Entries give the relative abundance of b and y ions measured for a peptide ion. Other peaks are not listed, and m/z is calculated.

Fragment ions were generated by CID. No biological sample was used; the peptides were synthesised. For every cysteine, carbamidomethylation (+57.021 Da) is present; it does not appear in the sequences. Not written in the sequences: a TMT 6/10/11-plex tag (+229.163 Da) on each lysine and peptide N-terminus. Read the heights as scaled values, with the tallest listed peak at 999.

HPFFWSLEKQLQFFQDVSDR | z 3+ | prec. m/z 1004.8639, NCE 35
367.2291|120 <b1> / 377.1779|20 <y3> / 476.2463|140 <y4> / 591.2733|20 <y5> / 611.3503|10 <b3> / 719.3318|20 <y6> / 758.4187|30 <b4> / 815.9609|50 <b9^2> / 866.4003|70 <y7> / 870.4675|130 <y12^2> /
879.9902|90 <b10^2> / 934.9888|40 <y13^2> / 936.5323|50 <b11^2> / 944.4980|90 <b5> / 991.5309|10 <y14^2> / 1013.4687|30 <y8> / 1031.5300|10 <b6> / 1035.0469|40 <y15^2> / 1074.0957|60 <b13^2> / 1128.0865|30 <y16^2> /
1141.5272|30 <y9> / 1144.6141|20 <b7> / 1147.6300|40 <b14^2> / 1201.6207|50 <y17^2> / 1211.6593|40 <b15^2> / 1254.6113|40 <y10> / 1269.1727|240 <b16^2> / 1273.6567|40 <b8> / 1275.1549|50 <y18^2> / 1318.7069|30 <b17^2> /
1323.6813|999 <y19^2> / 1382.6699|30 <y11> / 1419.7365|190 <b19^2>

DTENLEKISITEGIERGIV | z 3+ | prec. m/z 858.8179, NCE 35
345.1971|212 <b1> / 444.2929|151 <y4> / 446.2448|61 <b2> / 487.2693|15 <y9^2> / 573.3355|61 <y5> / 575.2874|182 <b3> / 587.3273|15 <y11^2> / 644.8611|651 <b7^2> / 686.4196|76 <y6> / 689.3303|242 <b4> /
701.4031|757 <b8^2> / 743.4410|636 <y7> / 744.9191|575 <b9^2> / 801.4612|333 <b10^2> / 802.4144|227 <b5> / 822.4983|605 <y13^2> / 872.4836|136 <y8> / 887.0196|106 <y14^2> / 916.5063|772 <b12^2> / 931.4570|379 <b6> /
943.5616|136 <y15^2> / 945.0170|303 <b13^2> / 973.5313|484 <y9> / 1000.5831|288 <y16^2> / 1001.5591|454 <b14^2> / 1065.1044|166 <y17^2> / 1066.0803|500 <b15^2> / 1086.6154|242 <y10> / 1115.6283|348 <y18^2> / 1144.1309|30 <b16^2> /
1173.6473|999 <y11> / 1286.7314|212 <y12> / 1288.7148|45 <b7> / 1401.7990|30 <b8> / 1488.8311|30 <b9> / 1643.9894|15 <y13>

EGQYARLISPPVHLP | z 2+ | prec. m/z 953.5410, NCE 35
359.2128|10 <b1> / 544.2928|40 <b3> / 659.3875|60 <y6> / 707.3562|20 <b4> / 721.4037|50 <b11^2> / 746.4196|10 <y7> / 770.9379|100 <b12^2> / 778.3933|10 <b5> / 839.4673|999 <b13^2> / 896.0094|709 <b14^2> /
1160.6625|50 <b8> / 1247.6946|120 <b9> / 1540.8685|60 <b12>

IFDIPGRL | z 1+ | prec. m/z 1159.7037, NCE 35
343.2543|10 <b1> / 442.2773|280 <y4> / 490.3227|30 <b2> / 555.3613|999 <y5> / 605.3496|450 <b3> / 670.3882|30 <y6> / 718.4337|300 <b4> / 815.4865|20 <b5> / 817.4567|20 <y7> / 872.5079|20 <b6> /
1028.6090|270 <b7>

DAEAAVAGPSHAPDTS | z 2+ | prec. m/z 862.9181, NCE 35
345.1971|60 <b1> / 416.2343|30 <b2> / 419.1772|90 <y4> / 490.2144|80 <y5> / 545.2769|120 <b3> / 616.3140|140 <b4> / 618.3145|719 <b11^2> / 627.2733|80 <y6> / 653.8331|999 <b12^2> / 687.3511|350 <b5> /
690.8231|10 <y15^2> / 702.3595|20 <b13^2> / 714.3053|10 <y7> / 759.8729|440 <b14^2> / 786.4195|699 <b6> / 810.3968|200 <b15^2> / 811.3581|80 <y8> / 868.3795|20 <y9> / 914.4781|340 <b8> / 939.4166|160 <y10> /
1011.5308|10 <b9> / 1038.4851|50 <y11> / 1098.5629|230 <b10> / 1109.5222|30 <y12> / 1180.5593|50 <y13> / 1235.6218|150 <b11> / 1306.6589|220 <b12> / 1309.6019|10 <y14> / 1380.6390|50 <y15>

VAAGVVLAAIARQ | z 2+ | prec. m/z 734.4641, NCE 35
303.1775|29 <y2> / 315.1901|29 <y6^2> / 329.2386|257 <b1> / 374.2146|57 <y3> / 400.2757|314 <b2> / 470.8005|29 <y9^2> / 471.3128|257 <b3> / 487.2987|86 <y4> / 499.3113|57 <y10^2> / 528.3343|257 <b4> /
534.8298|57 <y11^2> / 558.3358|171 <y5> / 570.3484|171 <y12^2> / 627.4027|628 <b5> / 629.3729|257 <y6> / 661.4295|999 <b12^2> / 726.4711|342 <b6> / 742.4570|143 <y7> / 839.5552|342 <b7> / 841.5254|400 <y8> /
910.5923|285 <b8> / 940.5938|143 <y9> / 981.6295|228 <b9> / 997.6153|514 <y10> / 1068.6523|342 <y11> / 1094.7135|114 <b10> / 1139.6896|742 <y12> / 1321.8517|86 <b12>

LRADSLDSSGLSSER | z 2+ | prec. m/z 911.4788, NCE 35
343.2543|10 <b1> / 478.2256|10 <y4> / 499.3554|40 <b2> / 500.7849|30 <b7^2> / 570.3925|20 <b3> / 587.8169|20 <b9^2> / 591.3097|10 <y5> / 616.3276|20 <b10^2> / 648.3311|30 <y6> / 672.8697|20 <b11^2> /
685.4194|559 <b4> / 716.3857|10 <b12^2> / 735.3632|20 <y7> / 740.3553|10 <y14^2> / 759.9017|10 <b13^2> / 772.4515|10 <b5> / 822.3952|999 <y8> / 824.4230|70 <b14^2> / 885.5355|60 <b6> / 937.4221|30 <y9> /
1000.5625|849 <b7> / 1050.5062|20 <y10> / 1087.5945|10 <b8> / 1137.5382|529 <y11> / 1231.6479|10 <b10> / 1252.5652|30 <y12> / 1323.6023|50 <y13> / 1344.7321|20 <b11> / 1518.7961|10 <b13> / 1647.8387|130 <b14>

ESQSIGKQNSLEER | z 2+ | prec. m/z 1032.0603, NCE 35
304.1616|110 <y2> / 359.2128|120 <b1> / 433.2041|30 <y3> / 446.2448|60 <b2> / 546.2882|80 <y4> / 574.3034|160 <b3> / 594.8531|20 <b7^2> / 616.8434|30 <y8^2> / 633.3203|130 <y5> / 645.3542|50 <y9^2> /
658.8824|30 <b8^2> / 661.3354|260 <b4> / 701.8962|50 <y10^2> / 715.9038|80 <b9^2> / 745.4122|120 <y11^2> / 747.3632|140 <y6> / 759.4199|40 <b10^2> / 774.4195|190 <b5> / 809.4415|60 <y12^2> / 815.9619|120 <b11^2> /
831.4410|80 <b6> / 852.9575|999 <y13^2> / 875.4218|160 <y7> / 880.4832|240 <b12^2> / 945.0045|519 <b13^2> / 1188.6989|210 <b7> / 1232.6797|70 <y8> / 1289.7010|470 <y9> / 1316.7574|170 <b8> / 1402.7852|160 <y10> /
1430.8004|170 <b9> / 1489.8171|170 <y11> / 1517.8324|50 <b10> / 1617.8757|50 <y12> / 1630.9165|60 <b11> / 1704.9078|150 <y13> / 1759.9591|420 <b12> / 1889.0016|420 <b13>

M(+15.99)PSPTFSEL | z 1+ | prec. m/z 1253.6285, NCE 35
377.2056|90 <b1> / 561.2904|140 <b3> / 693.3454|270 <y6> / 759.3909|70 <b5> / 780.3774|30 <y7> / 877.4302|999 <y8> / 906.4592|220 <b6> / 993.4913|150 <b7> / 1122.5339|470 <b8>

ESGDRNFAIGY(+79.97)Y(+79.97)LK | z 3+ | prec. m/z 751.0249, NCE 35
359.2128|80 <b1> / 376.2757|370 <y1> / 387.7008|180 <b5^2> / 444.7223|140 <b6^2> / 446.2448|50 <b2> / 488.2132|20 <y4^2> / 489.3598|170 <y2> / 503.2663|30 <b3> / 516.7239|60 <y5^2> / 518.2565|310 <b7^2> /
553.7750|999 <b8^2> / 573.2660|90 <y6^2> / 608.7845|10 <y7^2> / 610.3171|919 <b9^2> / 618.2932|529 <b4> / 638.8278|340 <b10^2> / 682.3187|30 <y8^2> / 732.3895|360 <y3> / 739.3402|330 <y9^2> / 760.3427|70 <b11^2> /
774.3943|30 <b5> / 817.3907|719 <y10^2> / 874.9042|80 <y11^2> / 881.8575|90 <b12^2> / 888.4373|30 <b6> / 903.4150|50 <y12^2> / 938.3995|120 <b13^2> / 946.9310|70 <y13^2> / 975.4191|100 <y4> / 1032.4406|589 <y5> /
1035.5057|30 <b7> / 1106.5428|70 <b8> / 1145.5247|250 <y6> / 1216.5618|160 <y7> / 1219.6268|40 <b9> / 1363.6301|40 <y8> / 1477.6731|20 <y9>

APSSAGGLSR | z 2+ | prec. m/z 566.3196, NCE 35
175.1190|40 <y1> / 245.1426|30 <y5^2> / 262.1510|10 <y2> / 301.2073|340 <b1> / 398.2601|10 <b2> / 416.2196|20 <y9^2> / 432.2565|40 <y4> / 485.2921|30 <b3> / 489.2780|60 <y5> / 560.3151|30 <y6> /
572.3242|30 <b4> / 643.3613|60 <b5> / 647.3471|40 <y7> / 700.3827|40 <b6> / 734.3792|30 <y8> / 757.4042|170 <b7> / 831.4319|999 <y9> / 870.4882|120 <b8> / 957.5203|100 <b9>

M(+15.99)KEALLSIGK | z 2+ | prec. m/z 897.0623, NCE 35
373.7523|25 <y5^2> / 376.2757|801 <y1> / 377.2056|247 <b1> / 430.2943|25 <y6^2> / 433.2972|999 <y2> / 524.3173|74 <b5^2> / 530.3342|74 <y8^2> / 546.3813|444 <y3> / 580.8593|37 <b6^2> / 624.3753|160 <b7^2> /
633.4133|777 <y4> / 680.9174|49 <b8^2> / 708.9631|370 <y9^2> / 709.4281|382 <b9^2> / 734.4635|160 <b2> / 746.4974|530 <y5> / 859.5814|407 <y6> / 863.5061|370 <b3> / 930.6185|407 <y7> / 934.5432|99 <b4> /
1047.6273|308 <b5> / 1059.6611|86 <y8> / 1160.7113|234 <b6> / 1247.7434|259 <b7> / 1360.8274|247 <b8> / 1416.9191|247 <y9> / 1417.8489|740 <b9>